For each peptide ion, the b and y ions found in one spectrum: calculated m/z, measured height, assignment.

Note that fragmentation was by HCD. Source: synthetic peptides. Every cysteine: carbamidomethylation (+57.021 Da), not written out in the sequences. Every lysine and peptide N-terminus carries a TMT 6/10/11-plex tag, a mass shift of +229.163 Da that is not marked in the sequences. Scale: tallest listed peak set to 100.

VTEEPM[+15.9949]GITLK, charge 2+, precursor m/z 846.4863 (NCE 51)
329.239 = 100% = b(1); 559.329 = 71% = b(3); 430.286 = 65% = b(2); 376.276 = 59% = y(1); 688.371 = 36% = b(4); 489.360 = 35% = y(2); 590.407 = 20% = y(3); 760.513 = 8% = y(5); 785.424 = 4% = b(5); 703.492 = 3% = y(4)

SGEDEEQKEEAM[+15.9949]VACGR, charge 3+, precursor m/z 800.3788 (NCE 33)
618.293 = 100% = b(4); 745.872 = 67% = b(9)^2+; 810.394 = 67% = b(10)^2+; 681.351 = 33% = b(8)^2+; 762.379 = 33% = y(11)^2+; 845.912 = 33% = b(11)^2+; 891.422 = 33% = y(13)^2+

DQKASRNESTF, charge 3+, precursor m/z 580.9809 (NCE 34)
345.197 = 100% = b(1); 698.873 = 83% = y(10)^2+; 166.086 = 62% = y(1); 267.134 = 31% = y(2); 451.279 = 31% = b(4)^2+; 415.760 = 25% = b(3)^2+; 494.795 = 23% = b(5)^2+; 572.846 = 15% = b(6)^2+; 473.256 = 12% = b(2); 634.843 = 12% = y(9)^2+;
694.388 = 10% = b(8)^2+; 788.428 = 10% = b(10)^2+; 911.422 = 10% = y(8); 737.904 = 8% = b(9)^2+; 840.385 = 8% = y(7)

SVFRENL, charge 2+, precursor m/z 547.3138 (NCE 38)
416.271 = 100% = b(2); 563.339 = 74% = b(3); 360.224 = 55% = b(4)^2+; 481.766 = 53% = b(6)^2+; 424.745 = 37% = b(5)^2+; 317.202 = 31% = b(1); 777.425 = 24% = y(6); 132.102 = 16% = y(1); 678.357 = 16% = y(5); 246.145 = 12% = y(2);
531.289 = 8% = y(4); 848.483 = 6% = b(5)

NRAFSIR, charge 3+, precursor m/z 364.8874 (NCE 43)
175.119 = 100% = y(1); 375.235 = 45% = y(3); 344.213 = 35% = b(1); 522.303 = 27% = y(4); 250.661 = 20% = b(2)^2+; 593.341 = 17% = y(5); 288.203 = 14% = y(2); 286.179 = 11% = b(3)^2+; 359.714 = 9% = b(4)^2+; 403.230 = 9% = b(5)^2+

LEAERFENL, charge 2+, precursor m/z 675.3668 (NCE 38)
552.798 = 100% = b(7)^2+; 472.297 = 92% = b(2); 343.254 = 77% = b(1); 414.742 = 73% = b(5)^2+; 672.377 = 73% = b(4); 543.334 = 62% = b(3); 609.819 = 62% = b(8)^2+; 1007.479 = 62% = y(8); 878.437 = 54% = y(7); 678.357 = 46% = y(5);
246.145 = 31% = y(2); 132.102 = 19% = y(1); 488.277 = 15% = b(6)^2+

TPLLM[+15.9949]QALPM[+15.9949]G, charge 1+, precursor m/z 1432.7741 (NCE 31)
1113.654 = 100% = b(8); 1000.570 = 93% = b(7); 654.439 = 41% = b(4); 929.533 = 34% = b(6); 331.218 = 23% = b(1); 541.355 = 23% = b(3); 801.474 = 18% = b(5); 320.127 = 17% = y(3); 433.212 = 2% = y(4); 1102.563 = 2% = y(10);
1210.707 = 1% = b(9)

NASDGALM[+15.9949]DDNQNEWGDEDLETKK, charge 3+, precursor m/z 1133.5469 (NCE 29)
538.858 = 100% = y(5)^2+; 617.309 = 99% = b(4); 660.892 = 70% = y(7)^2+; 839.956 = 58% = y(10)^2+; 1082.550 = 53% = y(14)^2+; 1492.826 = 46% = y(9); 858.452 = 44% = b(7); 745.368 = 43% = b(6); 746.917 = 37% = y(9)^2+; 1140.063 = 34% = y(15)^2+;
376.276 = 29% = y(1); 417.794 = 29% = y(3)^2+; 1391.666 = 28% = y(20)^2+; 1235.541 = 25% = b(10); 834.581 = 23% = y(3); 961.499 = 22% = y(12)^2+; 1678.905 = 20% = y(10); 344.213 = 19% = b(1); 415.250 = 19% = b(2); 1076.708 = 19% = y(5);
1120.514 = 18% = b(9); 963.624 = 17% = y(4); 1005.487 = 16% = b(8); 904.478 = 15% = y(11)^2+; 1320.777 = 15% = y(7); 502.282 = 14% = b(3); 1191.735 = 14% = y(6); 596.371 = 13% = y(6)^2+; 674.331 = 13% = b(5); 733.534 = 11% = y(2);
1435.804 = 11% = y(8); 718.406 = 10% = y(8)^2+; 1025.528 = 9% = y(13)^2+; 1197.577 = 8% = y(16)^2+; 1477.643 = 8% = b(12); 482.316 = 7% = y(4)^2+; 1720.728 = 7% = b(14); 367.270 = 6% = y(2)^2+; 1349.584 = 6% = b(11); 1807.948 = 6% = y(11);
1921.991 = 5% = y(12); 1528.214 = 4% = y(23)^2+; 1591.686 = 4% = b(13); 1271.094 = 3% = y(17)^2+; 1327.636 = 3% = y(18)^2+

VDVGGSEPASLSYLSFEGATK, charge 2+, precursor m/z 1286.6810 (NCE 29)
873.452 = 100% = b(7); 444.266 = 69% = b(2); 605.382 = 54% = y(4); 1699.910 = 54% = y(14); 968.525 = 46% = y(7); 543.334 = 38% = b(3); 1331.704 = 38% = y(10); 376.276 = 31% = y(1); 477.323 = 31% = y(2); 329.239 = 23% = b(1);
734.425 = 23% = y(5); 744.409 = 23% = b(6); 881.493 = 23% = y(6); 1081.609 = 23% = y(8); 1241.657 = 23% = b(11); 600.355 = 15% = b(4); 657.377 = 15% = b(5); 1041.541 = 15% = b(9); 1128.573 = 15% = b(10); 1244.672 = 15% = y(9);
1328.690 = 15% = b(12); 1531.821 = 15% = y(12); 1604.837 = 15% = b(14); 548.361 = 8% = y(3); 1444.788 = 8% = y(11); 1491.753 = 8% = b(13); 1967.980 = 8% = b(17)

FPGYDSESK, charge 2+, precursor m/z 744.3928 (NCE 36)
1111.547 = 100% = y(8); 377.239 = 98% = b(1); 679.382 = 47% = y(4); 463.308 = 30% = y(2); 556.277 = 21% = y(8)^2+; 809.403 = 19% = b(5); 794.409 = 14% = y(5); 376.276 = 12% = y(1); 1014.494 = 12% = y(7); 592.350 = 8% = y(3);
957.473 = 8% = y(6); 1025.478 = 6% = b(7); 531.313 = 5% = b(3); 694.376 = 4% = b(4); 474.291 = 3% = b(2); 896.435 = 2% = b(6)